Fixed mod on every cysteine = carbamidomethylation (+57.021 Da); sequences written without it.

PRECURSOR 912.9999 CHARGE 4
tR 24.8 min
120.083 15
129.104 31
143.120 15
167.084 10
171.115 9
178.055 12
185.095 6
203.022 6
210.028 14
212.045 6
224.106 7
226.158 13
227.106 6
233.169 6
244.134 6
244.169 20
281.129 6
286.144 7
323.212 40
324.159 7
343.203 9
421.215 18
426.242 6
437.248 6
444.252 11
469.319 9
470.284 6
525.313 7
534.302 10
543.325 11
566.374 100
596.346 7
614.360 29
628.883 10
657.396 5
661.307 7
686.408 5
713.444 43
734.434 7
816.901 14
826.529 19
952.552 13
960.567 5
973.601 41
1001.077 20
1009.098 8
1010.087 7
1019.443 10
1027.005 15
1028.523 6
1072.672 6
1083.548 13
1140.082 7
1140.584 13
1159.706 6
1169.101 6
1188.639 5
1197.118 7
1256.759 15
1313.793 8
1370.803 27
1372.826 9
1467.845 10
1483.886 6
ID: IEPRIPKPSTPPGSSCPPGN[-17.0265]ILGGPSVFIFPPKPK
Confidence: 30%
Next best: n/a
What each peak is:
  244.169 y_2
  469.319 y_4
  566.374 y_5
  713.444 y_6
  826.529 y_7
  973.601 y_8
  1072.672 y_9
  1159.706 y_10
  1256.759 y_11
  628.883 y_11++
  1483.886 y_14
  657.396 b_12++
  1370.803 b_13
  129.104 y_1-H2O
  226.158 y_2-H2O
  143.120 LG-CO internal
  167.084 PS-H2O internal
  171.115 LG internal
  185.095 PS internal
  227.106 EP internal
  286.144 PST internal
  323.212 PKP internal
  470.284 FPPK internal
  120.083 imm. F

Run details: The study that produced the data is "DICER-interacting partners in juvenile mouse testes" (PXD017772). In terms of species, the sample is from Mus musculus. Recorded for this sample: material: testis lysate; time: 17-18 days postpartum; treatment: control immunoprecipitation (rabbit IgG); extract: immunoprecipitate, on-bead trypsin digest. Enzymatic digestion was performed using trypsin. Fragment spectra were generated by HCD and measured on Q Exactive HF-X.